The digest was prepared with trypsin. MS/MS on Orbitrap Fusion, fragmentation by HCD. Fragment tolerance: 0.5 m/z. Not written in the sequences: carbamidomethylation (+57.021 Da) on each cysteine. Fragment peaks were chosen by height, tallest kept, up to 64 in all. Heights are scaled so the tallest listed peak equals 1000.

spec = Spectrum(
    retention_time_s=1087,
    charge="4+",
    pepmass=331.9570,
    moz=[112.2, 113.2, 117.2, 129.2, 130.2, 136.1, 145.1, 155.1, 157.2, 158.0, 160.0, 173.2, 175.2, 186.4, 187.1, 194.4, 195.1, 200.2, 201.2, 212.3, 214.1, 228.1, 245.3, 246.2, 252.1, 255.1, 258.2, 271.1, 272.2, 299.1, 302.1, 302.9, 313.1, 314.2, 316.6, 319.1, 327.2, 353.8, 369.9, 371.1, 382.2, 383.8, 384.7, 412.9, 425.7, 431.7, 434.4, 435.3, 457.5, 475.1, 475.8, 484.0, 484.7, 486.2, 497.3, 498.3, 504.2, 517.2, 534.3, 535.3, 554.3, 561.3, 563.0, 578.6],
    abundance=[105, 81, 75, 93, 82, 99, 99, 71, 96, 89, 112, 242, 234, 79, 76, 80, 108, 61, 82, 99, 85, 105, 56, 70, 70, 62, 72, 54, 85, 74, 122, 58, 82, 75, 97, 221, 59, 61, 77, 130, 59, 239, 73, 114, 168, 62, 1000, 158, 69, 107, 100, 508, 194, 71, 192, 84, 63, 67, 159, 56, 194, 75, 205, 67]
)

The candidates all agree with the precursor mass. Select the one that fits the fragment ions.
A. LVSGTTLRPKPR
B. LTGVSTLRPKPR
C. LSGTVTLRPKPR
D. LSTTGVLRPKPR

Which one? C, LSGTVTLRPKPR.

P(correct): 99%
Annotated peaks: {"434.4": "y_7 2+", "484.0": "y_8 2+", "173.2": "a_2", "383.8": "y_6 2+", "175.2": "y_1", "563.0": "y_10 2+", "497.3": "y_4", "534.3": "y_9 2+", "272.2": "y_2", "498.3": "y_4 isotope", "201.2": "b_2", "258.2": "b_3"}